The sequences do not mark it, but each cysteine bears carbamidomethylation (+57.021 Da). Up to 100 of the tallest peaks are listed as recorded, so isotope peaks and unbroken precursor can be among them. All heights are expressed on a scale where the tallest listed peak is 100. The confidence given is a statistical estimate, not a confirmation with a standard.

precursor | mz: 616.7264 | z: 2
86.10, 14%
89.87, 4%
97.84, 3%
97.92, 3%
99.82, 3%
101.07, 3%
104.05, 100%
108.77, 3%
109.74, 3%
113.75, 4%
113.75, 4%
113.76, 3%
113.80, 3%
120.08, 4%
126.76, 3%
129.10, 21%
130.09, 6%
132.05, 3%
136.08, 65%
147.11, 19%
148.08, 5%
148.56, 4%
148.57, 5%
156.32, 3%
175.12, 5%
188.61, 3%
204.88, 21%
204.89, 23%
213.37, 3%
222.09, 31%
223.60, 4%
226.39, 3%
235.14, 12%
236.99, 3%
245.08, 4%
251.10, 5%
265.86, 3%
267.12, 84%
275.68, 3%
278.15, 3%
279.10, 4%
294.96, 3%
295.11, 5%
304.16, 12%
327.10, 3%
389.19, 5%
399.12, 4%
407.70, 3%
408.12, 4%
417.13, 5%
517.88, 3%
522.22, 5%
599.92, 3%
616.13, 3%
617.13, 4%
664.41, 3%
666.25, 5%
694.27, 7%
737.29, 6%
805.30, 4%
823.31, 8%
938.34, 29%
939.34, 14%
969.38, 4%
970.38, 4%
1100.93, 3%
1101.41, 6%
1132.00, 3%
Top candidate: MYDEGDDEMK
Confidence in the match: 0.99
Formula: C49H73N11O22S2
Calculated monoisotopic mass: 1231.4373 Da
Measured neutral mass: 1231.438 Da
Annotation: 104.05 imm(M) | 267.12 a2 | 136.08 imm(Y) | 938.34 y8 | 129.10 y1-18 | 147.11 y1 | 939.34 y8 isotope | 823.31 y7 | 694.27 y6 | 1101.41 y9 | 130.09 y1-17 | 389.19 y3-18 | 295.11 b2 | 417.13 internal DEGD | 251.10 internal YD-28 | 522.22 y4 | 245.08 internal DE | 805.30 y7-18 | 279.10 internal YD | 278.15 y2

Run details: Protein digestion was performed with trypsin. Instrument = Q Exactive.